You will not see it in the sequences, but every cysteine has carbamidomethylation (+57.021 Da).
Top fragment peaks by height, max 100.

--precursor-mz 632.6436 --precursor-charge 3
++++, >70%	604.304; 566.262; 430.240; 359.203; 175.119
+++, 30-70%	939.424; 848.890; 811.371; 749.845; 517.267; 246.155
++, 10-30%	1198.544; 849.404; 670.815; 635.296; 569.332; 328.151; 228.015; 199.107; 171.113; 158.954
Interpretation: KAPTGTAASTAQDEHAPSR
P(correct): 99%
Mods: none | Chemical formula: C77H126N26O30 | Bond coverage: 10 of 18 | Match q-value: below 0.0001 | Protein's organism: Myxococcus xanthus | Neutral mass: 1894.909 Da | Order taken from the database: K1-A2, P3-T4, G5-T6, S9-A11, D13-H15, P17-S18
Explained peaks: int(PT-CO) at 171.11; y1 at 175.12; int(PT) at 199.11; y3 at 359.20; y4 at 430.24; y12++ at 635.30; y13++ at 670.82; y15++ at 749.85; y7 at 811.37; y17++ at 848.89; y8 at 939.42; y11 at 1198.54

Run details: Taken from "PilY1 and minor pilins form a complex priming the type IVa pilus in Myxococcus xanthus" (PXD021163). Origin (species): Myxococcus xanthus DK 1622. Sample details: strain: DK1622 derivative. Digestion of the proteins employed trypsin. Instrument = Q Exactive.